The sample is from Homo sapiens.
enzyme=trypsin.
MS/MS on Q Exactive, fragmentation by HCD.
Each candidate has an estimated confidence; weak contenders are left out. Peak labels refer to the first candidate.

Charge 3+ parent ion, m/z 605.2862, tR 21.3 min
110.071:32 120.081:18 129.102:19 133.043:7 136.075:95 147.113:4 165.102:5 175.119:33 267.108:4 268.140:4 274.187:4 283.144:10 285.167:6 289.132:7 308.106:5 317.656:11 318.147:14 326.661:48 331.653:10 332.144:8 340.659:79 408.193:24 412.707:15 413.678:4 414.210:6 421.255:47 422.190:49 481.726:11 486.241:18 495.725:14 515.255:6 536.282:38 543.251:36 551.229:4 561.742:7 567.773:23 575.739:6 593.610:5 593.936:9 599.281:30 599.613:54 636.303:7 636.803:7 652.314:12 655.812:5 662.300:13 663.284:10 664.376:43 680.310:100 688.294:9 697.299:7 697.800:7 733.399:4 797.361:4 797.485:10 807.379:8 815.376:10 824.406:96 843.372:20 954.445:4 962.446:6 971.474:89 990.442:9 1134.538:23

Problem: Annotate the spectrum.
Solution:
ion	m/z
y1 +R	175.119
y2 +V	274.187
y3 +F	421.255
y4 +D	536.282
y5 +K	664.376
y6 +C[+57.0215]	824.406
y6(2+)	412.707
y7 +F	971.474
y7(2+)	486.241
y8 +Y	1134.538
y8(2+)	567.773
y9(2+) +H	636.303
b2 +QR	285.167
b3 +E	414.210
b4 +E	543.251
b5 +H	680.310
b5(2+)	340.659
b6 +Y	843.372
b6(2+)	422.190
b7 +F	990.442
b7(2+)	495.725
b8(2+) +C[+57.0215]	575.739
b10(2+) +KD	697.299
y6-NH3	807.379
y7-NH3	954.445
b2-NH3	268.140
b5-H2O	662.300
b5-NH3	663.284
b5-H2O(2+)	331.653
b5-NH3(2+)	332.144
b6-NH3(2+)	413.678
b10-H2O(2+)	688.294
a4	515.255
a5	652.314
a6	815.376
a7	962.446
precursor-H2O(3+)	599.281
precursor-NH3(3+)	599.613
internal-EH	267.108
internal-C[+57.0215]K	289.132
internal-FC[+57.0215]	308.106
internal-FC[+57.0215]KD	551.229
H immonium	110.071
F immonium	120.081
C(cam) immonium	133.043
Y immonium	136.075
y9(2+) isotope	636.803
b10(2+) isotope	697.800

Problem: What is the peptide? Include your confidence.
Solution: QREEHYFC[+57.0215]KDFVR (confidence 99%)